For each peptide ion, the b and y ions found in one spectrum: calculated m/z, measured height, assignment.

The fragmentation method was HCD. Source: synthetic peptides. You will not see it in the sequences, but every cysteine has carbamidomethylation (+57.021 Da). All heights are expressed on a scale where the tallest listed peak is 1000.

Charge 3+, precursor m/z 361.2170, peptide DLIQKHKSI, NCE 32
	mz=110.071 int=600 = immonium H
	mz=132.102 int=400 = y1
	mz=219.134 int=400 = y2
	mz=229.118 int=467 = b2
	mz=306.695 int=67 = y5^2+
	mz=347.229 int=733 = y3
	mz=370.724 int=667 = y6^2+
	mz=427.266 int=867 = y7^2+
	mz=432.259 int=200 = b7^2+
	mz=483.808 int=67 = y8^2+
	mz=484.288 int=1000 = y4
	mz=612.383 int=800 = y5
	mz=740.441 int=667 = y6

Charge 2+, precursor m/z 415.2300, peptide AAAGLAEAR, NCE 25
	mz=143.081 int=620 = b2
	mz=175.119 int=40 = y1
	mz=214.119 int=130 = b3
	mz=246.156 int=140 = y2
	mz=271.140 int=130 = b4
	mz=280.164 int=120 = y5^2+
	mz=308.674 int=30 = y6^2+
	mz=344.193 int=150 = y7^2+
	mz=375.199 int=170 = y3
	mz=379.711 int=50 = y8^2+
	mz=384.224 int=70 = b5
	mz=446.236 int=760 = y4
	mz=455.261 int=10 = b6
	mz=559.320 int=240 = y5
	mz=616.341 int=850 = y6
	mz=687.378 int=1000 = y7
	mz=758.416 int=90 = y8

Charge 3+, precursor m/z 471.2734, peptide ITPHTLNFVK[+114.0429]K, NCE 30
	mz=147.113 int=270 = y1
	mz=215.139 int=460 = b2
	mz=225.129 int=10 = b4^2+
	mz=275.653 int=20 = b5^2+
	mz=318.197 int=60 = y4^2+
	mz=375.219 int=50 = y5^2+
	mz=389.251 int=510 = y2
	mz=449.251 int=80 = b4
	mz=488.319 int=290 = y3
	mz=550.298 int=50 = b5
	mz=550.814 int=910 = y8^2+
	mz=599.341 int=1000 = y9^2+
	mz=635.388 int=210 = y4
	mz=649.864 int=250 = y10^2+
	mz=749.430 int=250 = y5
	mz=777.425 int=60 = b7
	mz=862.515 int=150 = y6
	mz=924.494 int=30 = b8
	mz=963.562 int=420 = y7
	mz=1100.621 int=40 = y8

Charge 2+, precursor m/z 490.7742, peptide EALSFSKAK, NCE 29
	mz=147.113 int=120 = y1
	mz=201.087 int=400 = b2
	mz=218.150 int=90 = y2
	mz=290.676 int=10 = y5^2+
	mz=314.171 int=50 = b3
	mz=334.192 int=150 = y6^2+
	mz=346.245 int=70 = y3
	mz=390.734 int=210 = y7^2+
	mz=401.203 int=10 = b4
	mz=426.253 int=80 = y8^2+
	mz=433.277 int=330 = y4
	mz=580.345 int=440 = y5
	mz=667.377 int=1000 = y6
	mz=780.461 int=440 = y7
	mz=834.436 int=30 = b8
	mz=851.499 int=40 = y8

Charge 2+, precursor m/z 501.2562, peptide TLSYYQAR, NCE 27
	mz=175.119 int=20 = y1
	mz=215.139 int=210 = b2
	mz=246.156 int=10 = y2
	mz=302.171 int=30 = b3
	mz=374.215 int=40 = y3
	mz=537.278 int=150 = y4
	mz=700.341 int=140 = y5
	mz=787.373 int=1000 = y6
	mz=900.457 int=10 = y7

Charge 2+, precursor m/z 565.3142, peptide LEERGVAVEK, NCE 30
	mz=147.113 int=670 = y1
	mz=243.134 int=110 = b2
	mz=276.155 int=430 = y2
	mz=375.224 int=100 = y3
	mz=378.206 int=60 = b7^2+
	mz=379.730 int=50 = y7^2+
	mz=444.251 int=670 = y8^2+
	mz=446.261 int=100 = y4
	mz=492.261 int=20 = b9^2+
	mz=508.772 int=60 = y9^2+
	mz=528.278 int=50 = b4
	mz=602.351 int=40 = y6
	mz=684.367 int=130 = b6
	mz=755.405 int=590 = b7
	mz=758.452 int=20 = y7
	mz=854.473 int=1000 = b8
	mz=887.495 int=80 = y8
	mz=983.516 int=910 = b9
	mz=1016.537 int=50 = y9

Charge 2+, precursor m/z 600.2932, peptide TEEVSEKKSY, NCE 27
	mz=182.081 int=100 = y1
	mz=231.098 int=960 = b2
	mz=269.113 int=330 = y2
	mz=360.140 int=850 = b3
	mz=397.208 int=160 = y3
	mz=420.727 int=50 = y7^2+
	mz=459.209 int=230 = b4
	mz=466.240 int=70 = b8^2+
	mz=485.248 int=720 = y8^2+
	mz=509.756 int=380 = b9^2+
	mz=525.303 int=270 = y4
	mz=546.241 int=40 = b5
	mz=549.769 int=260 = y9^2+
	mz=654.346 int=170 = y5
	mz=675.283 int=60 = b6
	mz=741.378 int=1000 = y6
	mz=803.378 int=40 = b7
	mz=840.446 int=560 = y7
	mz=931.473 int=350 = b8
	mz=969.489 int=900 = y8
	mz=1018.505 int=70 = b9
	mz=1098.531 int=20 = y9

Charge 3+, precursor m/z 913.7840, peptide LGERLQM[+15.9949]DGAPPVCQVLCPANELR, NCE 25
	mz=175.119 int=30 = y1
	mz=288.203 int=40 = y2
	mz=350.193 int=20 = y6^2+
	mz=417.246 int=20 = y3
	mz=430.208 int=50 = y7^2+
	mz=508.745 int=30 = b9^2+
	mz=531.289 int=20 = y4
	mz=544.264 int=50 = b10^2+
	mz=592.790 int=50 = b11^2+
	mz=600.314 int=10 = y10^2+
	mz=602.326 int=10 = y5
	mz=641.316 int=30 = b12^2+
	mz=680.329 int=40 = y11^2+
	mz=690.851 int=50 = b13^2+
	mz=697.399 int=20 = b6
	mz=699.378 int=390 = y6
	mz=770.866 int=50 = b14^2+
	mz=778.390 int=20 = y13^2+
	mz=826.916 int=1000 = y14^2+
	mz=834.895 int=130 = b15^2+
	mz=844.435 int=20 = b7
	mz=859.409 int=340 = y7
	mz=862.435 int=20 = y15^2+
	mz=884.429 int=230 = b16^2+
	mz=940.971 int=80 = b17^2+
	mz=959.461 int=40 = b8
	mz=972.493 int=400 = y8
	mz=1016.483 int=20 = b9
	mz=1020.987 int=50 = b18^2+
	mz=1021.976 int=40 = y18^2+
	mz=1069.513 int=30 = b19^2+
	mz=1071.562 int=120 = y9
	mz=1087.520 int=810 = b10
	mz=1142.548 int=10 = y20^2+
	mz=1184.573 int=20 = b11
	mz=1199.620 int=60 = y10
	mz=1359.651 int=80 = y11
	mz=1380.694 int=70 = b13
	mz=1540.725 int=20 = b14
	mz=1555.772 int=40 = y13
	mz=1652.825 int=20 = y14

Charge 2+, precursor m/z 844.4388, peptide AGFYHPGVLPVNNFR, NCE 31
	mz=175.119 int=20 = y1
	mz=276.134 int=70 = b3
	mz=550.273 int=10 = y4
	mz=556.814 int=40 = y10^2+
	mz=576.257 int=190 = b5
	mz=625.344 int=40 = y11^2+
	mz=673.309 int=10 = b6
	mz=746.394 int=130 = y6
	mz=829.399 int=30 = b8
	mz=859.478 int=70 = y7
	mz=942.483 int=30 = b9
	mz=958.547 int=30 = y8
	mz=1015.568 int=100 = y9
	mz=1112.621 int=1000 = y10
	mz=1249.680 int=60 = y11

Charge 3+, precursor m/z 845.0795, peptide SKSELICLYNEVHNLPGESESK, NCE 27
	mz=147.113 int=120 = y1
	mz=216.134 int=640 = b2
	mz=234.145 int=230 = y2
	mz=303.166 int=130 = b3
	mz=432.209 int=140 = b4
	mz=450.219 int=150 = y4
	mz=545.293 int=190 = b5
	mz=549.265 int=190 = y10^2+
	mz=598.799 int=60 = y11^2+
	mz=636.284 int=70 = y6
	mz=658.377 int=300 = b6
	mz=720.342 int=90 = y13^2+
	mz=733.336 int=1000 = y7
	mz=787.388 int=100 = b13^2+
	mz=801.873 int=140 = y14^2+
	mz=818.408 int=100 = b7
	mz=844.409 int=300 = b14^2+
	mz=846.420 int=190 = y8
	mz=858.415 int=130 = y15^2+
	mz=900.951 int=190 = b15^2+
	mz=931.492 int=100 = b8
	mz=938.431 int=530 = y16^2+
	mz=960.463 int=320 = y9
	mz=994.973 int=480 = y17^2+
	mz=1042.510 int=60 = b18^2+
	mz=1051.515 int=230 = y18^2+
	mz=1094.555 int=70 = b9
	mz=1097.522 int=350 = y10
	mz=1116.036 int=240 = y19^2+
	mz=1150.547 int=150 = b20^2+
	mz=1159.552 int=710 = y20^2+
	mz=1196.591 int=60 = y11
	mz=1208.598 int=60 = b10
	mz=1325.633 int=50 = y12
	mz=1337.641 int=100 = b11
	mz=1436.709 int=100 = b12
	mz=1439.676 int=80 = y13
	mz=1602.740 int=90 = y14

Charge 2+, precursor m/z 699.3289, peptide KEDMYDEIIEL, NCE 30
	mz=132.102 int=222 = y1
	mz=258.145 int=32 = b2
	mz=261.145 int=222 = y2
	mz=373.172 int=32 = b3
	mz=374.229 int=79 = y3
	mz=456.176 int=48 = b7^2+
	mz=504.212 int=48 = b4
	mz=512.718 int=48 = b8^2+
	mz=667.276 int=79 = b5
	mz=782.303 int=127 = b6
	mz=911.345 int=556 = b7
	mz=1024.429 int=1000 = b8
	mz=1137.513 int=460 = b9
	mz=1266.556 int=95 = b10

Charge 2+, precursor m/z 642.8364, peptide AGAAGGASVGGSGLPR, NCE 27
	mz=129.066 int=30 = b2
	mz=175.119 int=20 = y1
	mz=200.103 int=290 = b3
	mz=271.140 int=170 = b4
	mz=272.172 int=230 = y2
	mz=328.162 int=120 = b5
	mz=385.183 int=130 = b6
	mz=385.256 int=20 = y3
	mz=415.230 int=10 = y9^2+
	mz=442.277 int=50 = y4
	mz=456.220 int=140 = b7
	mz=479.259 int=10 = y11^2+
	mz=507.770 int=30 = y12^2+
	mz=529.309 int=50 = y5
	mz=543.289 int=110 = y13^2+
	mz=578.807 int=50 = y14^2+
	mz=586.331 int=150 = y6
	mz=607.318 int=30 = y15^2+
	mz=642.321 int=90 = b9
	mz=643.352 int=1000 = y7
	mz=699.342 int=20 = b10
	mz=742.421 int=290 = y8
	mz=829.453 int=630 = y9
	mz=900.490 int=230 = y10
	mz=957.511 int=350 = y11
	mz=1013.501 int=40 = b14
	mz=1014.533 int=690 = y12
	mz=1085.570 int=90 = y13

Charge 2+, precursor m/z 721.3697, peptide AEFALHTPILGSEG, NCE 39
	mz=201.087 int=717 = b2
	mz=205.082 int=348 = y2
	mz=292.114 int=174 = y3
	mz=348.155 int=587 = b3
	mz=349.135 int=43 = y4
	mz=385.695 int=22 = b7^2+
	mz=419.193 int=543 = b4
	mz=434.222 int=43 = b8^2+
	mz=462.219 int=87 = y5
	mz=532.277 int=196 = b5
	mz=669.336 int=674 = b6
	mz=672.356 int=65 = y7
	mz=770.383 int=1000 = b7
	mz=867.436 int=152 = b8
	mz=980.520 int=348 = b9
	mz=1093.604 int=22 = b10
	mz=1150.625 int=22 = b11